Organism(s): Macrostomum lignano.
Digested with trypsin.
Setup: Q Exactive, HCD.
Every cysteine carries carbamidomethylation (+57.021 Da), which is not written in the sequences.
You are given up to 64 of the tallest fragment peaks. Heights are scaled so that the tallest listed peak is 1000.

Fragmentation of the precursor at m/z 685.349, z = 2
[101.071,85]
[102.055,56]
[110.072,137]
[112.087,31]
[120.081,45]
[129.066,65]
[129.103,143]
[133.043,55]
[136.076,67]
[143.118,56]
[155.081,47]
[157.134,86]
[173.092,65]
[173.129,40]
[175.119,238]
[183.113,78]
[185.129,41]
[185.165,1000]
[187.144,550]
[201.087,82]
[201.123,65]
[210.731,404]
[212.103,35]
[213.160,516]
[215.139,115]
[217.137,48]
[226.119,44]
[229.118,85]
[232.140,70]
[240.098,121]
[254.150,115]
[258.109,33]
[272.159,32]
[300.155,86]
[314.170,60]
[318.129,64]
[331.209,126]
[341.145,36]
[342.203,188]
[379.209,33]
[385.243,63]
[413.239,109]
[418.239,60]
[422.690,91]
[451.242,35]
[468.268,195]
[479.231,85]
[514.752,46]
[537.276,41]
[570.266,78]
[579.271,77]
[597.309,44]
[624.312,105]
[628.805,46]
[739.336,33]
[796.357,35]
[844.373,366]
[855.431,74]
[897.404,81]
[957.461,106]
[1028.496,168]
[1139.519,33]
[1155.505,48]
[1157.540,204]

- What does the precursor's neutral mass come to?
  That works out to 1368.683 Da: (m/z − 1.00728) × 2.

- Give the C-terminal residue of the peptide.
  Arginine (R).

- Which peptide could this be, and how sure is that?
  LVEALCSEHGVR (near certain, 99%)

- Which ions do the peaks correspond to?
  - imm(E), 102.055
- imm(H), 110.072
- imm(R-NH3), 112.087
- imm(C(cam)), 133.043
- internal AL-CO, 157.134
- internal EA-CO, 173.092
- y1, 175.119
- internal AL, 185.129
- a2, 185.165
- internal EA, 201.087
- internal VE-CO, 201.123
- b2, 213.160
- internal VE, 229.118
- internal VEA, 300.155
- internal EAL, 314.170
- y3, 331.209
- b3, 342.203
- a4, 385.243
- b4, 413.239
- y7^2, 422.690
- y4-NH3, 451.242
- y4, 468.268
- y8^2, 479.231
- y9^2, 514.752
- y10-H2O^2, 570.266
- y10^2, 579.271
- y5, 597.309
- y11^2, 628.805
- y7, 844.373
- y8, 957.461
- y9, 1028.496
- y10-H2O, 1139.519
- y10, 1157.540